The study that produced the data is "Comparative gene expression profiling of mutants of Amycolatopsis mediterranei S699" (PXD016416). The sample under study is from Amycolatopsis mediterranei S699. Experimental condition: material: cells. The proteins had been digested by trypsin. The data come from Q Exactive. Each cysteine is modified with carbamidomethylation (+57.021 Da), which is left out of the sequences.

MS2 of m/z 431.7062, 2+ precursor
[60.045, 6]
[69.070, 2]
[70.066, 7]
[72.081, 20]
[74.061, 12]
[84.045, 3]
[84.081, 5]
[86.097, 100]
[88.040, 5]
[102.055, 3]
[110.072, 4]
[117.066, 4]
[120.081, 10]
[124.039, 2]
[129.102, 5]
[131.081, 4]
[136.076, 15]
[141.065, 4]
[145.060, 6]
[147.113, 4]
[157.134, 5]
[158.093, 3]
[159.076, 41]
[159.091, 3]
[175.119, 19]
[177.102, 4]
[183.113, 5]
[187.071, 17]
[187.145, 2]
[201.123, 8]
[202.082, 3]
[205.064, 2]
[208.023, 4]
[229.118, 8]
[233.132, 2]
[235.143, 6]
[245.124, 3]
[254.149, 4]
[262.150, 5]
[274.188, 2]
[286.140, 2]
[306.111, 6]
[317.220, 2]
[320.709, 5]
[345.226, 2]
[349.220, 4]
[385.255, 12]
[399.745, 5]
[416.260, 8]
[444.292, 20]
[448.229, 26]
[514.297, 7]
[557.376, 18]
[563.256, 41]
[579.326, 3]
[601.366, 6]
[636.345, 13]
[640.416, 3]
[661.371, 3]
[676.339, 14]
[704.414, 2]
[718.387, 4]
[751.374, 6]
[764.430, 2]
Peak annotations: 175.119: y1, 262.150: y2, 448.229: y3, 563.256: y4, 676.339: y5, 187.071: b2, 158.093: y1-NH3, 245.124: y2-NH3, 88.040: a1, 159.076: a2, 201.123: int. ID-CO, 229.118: int. ID, 60.045: imm. S, 86.097: imm. L/I, 159.091: imm. W
Likeliest peptide: DAIDWSR
Estimated probability: 0.99
Modified residues: none
Molecular formula: C37H55N11O13
Calculated mass: 861.3981 Da
Share of listed intensity explained: 51%
Bonds covered: 5 of 6
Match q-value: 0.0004
From protein: 6-phosphogluconolactonase (pgl, A0A9R0U877)
Position in protein: 61-67
Species: Amycolatopsis mediterranei
Order not fixed by the main ion series: D1-A2
Likely interfering peptide: TGM[+15.9949]LGLVR, 2+, precursor 431.74. Ions: 274.188: y2, 306.111: b3, 444.292: y4, 557.376: y5, 704.414: y6